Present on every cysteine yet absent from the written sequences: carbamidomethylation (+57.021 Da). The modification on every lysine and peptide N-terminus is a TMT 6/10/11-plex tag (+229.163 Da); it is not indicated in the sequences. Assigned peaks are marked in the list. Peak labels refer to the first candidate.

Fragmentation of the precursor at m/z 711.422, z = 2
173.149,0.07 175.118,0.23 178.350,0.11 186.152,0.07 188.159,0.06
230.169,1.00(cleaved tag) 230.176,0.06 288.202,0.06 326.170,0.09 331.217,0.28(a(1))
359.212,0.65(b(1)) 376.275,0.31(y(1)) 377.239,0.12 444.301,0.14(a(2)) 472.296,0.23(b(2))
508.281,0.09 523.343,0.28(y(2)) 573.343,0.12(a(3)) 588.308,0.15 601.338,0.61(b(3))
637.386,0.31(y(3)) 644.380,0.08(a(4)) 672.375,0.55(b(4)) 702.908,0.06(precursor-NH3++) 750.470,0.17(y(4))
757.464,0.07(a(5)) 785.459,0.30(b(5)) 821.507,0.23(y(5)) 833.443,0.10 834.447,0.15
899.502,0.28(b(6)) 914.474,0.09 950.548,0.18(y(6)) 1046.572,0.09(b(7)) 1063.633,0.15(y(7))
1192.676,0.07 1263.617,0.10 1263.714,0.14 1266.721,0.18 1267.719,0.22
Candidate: EIEALNFK
Conf.: 99%
Formula: C60[13C]8H110N12[15N]2O18
Calculated monoisotopic mass: 1420.8332 Da
Share of listed intensity explained: 74%
Cleavages seen: 7 of 7
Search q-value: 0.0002
Protein: Unconventional myosin-Vc (MYO5C, Q9NQX4)
Residues: 1165-1172
Protein's organism: Homo sapiens
Order not fixed by the main ion series: none

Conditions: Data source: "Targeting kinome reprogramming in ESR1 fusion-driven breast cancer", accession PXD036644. Species in the dataset: Homo sapiens and Mus musculus. Sample details: material: patient-derived xenograft tumor; clinical group: ER-positive breast cancer; fraction: 05. Digestion: trypsin. Recorded with HCD fragmentation (instrument: LTQ Orbitrap).